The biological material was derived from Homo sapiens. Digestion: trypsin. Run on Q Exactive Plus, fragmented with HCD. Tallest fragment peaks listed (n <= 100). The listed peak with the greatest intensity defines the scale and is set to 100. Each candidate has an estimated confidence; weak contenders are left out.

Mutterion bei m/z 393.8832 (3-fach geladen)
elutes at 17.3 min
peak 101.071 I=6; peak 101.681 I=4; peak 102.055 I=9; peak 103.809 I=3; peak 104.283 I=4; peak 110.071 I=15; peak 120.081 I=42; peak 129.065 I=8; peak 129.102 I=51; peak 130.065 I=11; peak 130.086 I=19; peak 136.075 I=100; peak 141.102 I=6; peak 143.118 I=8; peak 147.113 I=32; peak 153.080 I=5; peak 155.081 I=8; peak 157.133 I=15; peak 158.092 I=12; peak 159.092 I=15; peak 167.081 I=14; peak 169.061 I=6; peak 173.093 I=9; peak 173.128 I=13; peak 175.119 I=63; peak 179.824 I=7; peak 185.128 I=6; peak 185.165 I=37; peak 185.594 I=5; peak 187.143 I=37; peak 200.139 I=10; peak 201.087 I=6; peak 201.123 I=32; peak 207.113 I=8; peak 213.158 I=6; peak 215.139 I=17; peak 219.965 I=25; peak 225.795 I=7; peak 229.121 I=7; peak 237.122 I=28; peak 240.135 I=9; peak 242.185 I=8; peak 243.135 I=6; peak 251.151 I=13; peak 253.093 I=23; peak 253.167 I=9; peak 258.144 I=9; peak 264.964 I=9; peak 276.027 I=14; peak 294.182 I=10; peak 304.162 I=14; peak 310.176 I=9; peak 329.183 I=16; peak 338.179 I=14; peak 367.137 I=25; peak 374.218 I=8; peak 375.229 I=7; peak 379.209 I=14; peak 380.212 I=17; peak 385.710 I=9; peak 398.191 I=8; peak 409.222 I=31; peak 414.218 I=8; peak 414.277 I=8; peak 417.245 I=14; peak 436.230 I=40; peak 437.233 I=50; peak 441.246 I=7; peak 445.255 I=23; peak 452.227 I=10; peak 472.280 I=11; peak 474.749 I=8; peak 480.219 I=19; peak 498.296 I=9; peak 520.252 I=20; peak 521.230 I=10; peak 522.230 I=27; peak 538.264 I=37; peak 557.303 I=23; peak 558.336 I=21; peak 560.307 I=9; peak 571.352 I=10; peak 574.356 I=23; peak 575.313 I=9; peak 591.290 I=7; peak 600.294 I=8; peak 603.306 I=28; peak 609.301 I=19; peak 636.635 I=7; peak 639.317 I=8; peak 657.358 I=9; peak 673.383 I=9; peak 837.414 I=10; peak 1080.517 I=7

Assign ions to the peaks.
m/z 175.119: y1
m/z 338.179: y2
m/z 409.222: y3
m/z 538.264: y4
m/z 609.301: y5
m/z 837.414: y7
m/z 215.139: b2
m/z 472.280: b4
m/z 571.352: b5
m/z 158.092: y1-NH3
m/z 520.252: y4-H2O
m/z 521.230: y4-NH3
m/z 591.290: y5-H2O
m/z 474.749: y8-NH3(2+)
m/z 187.143: a2
m/z 102.055: imm E
m/z 136.075: imm Y

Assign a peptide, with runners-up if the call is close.
TIKEVAEAYR
Probability correct: 99%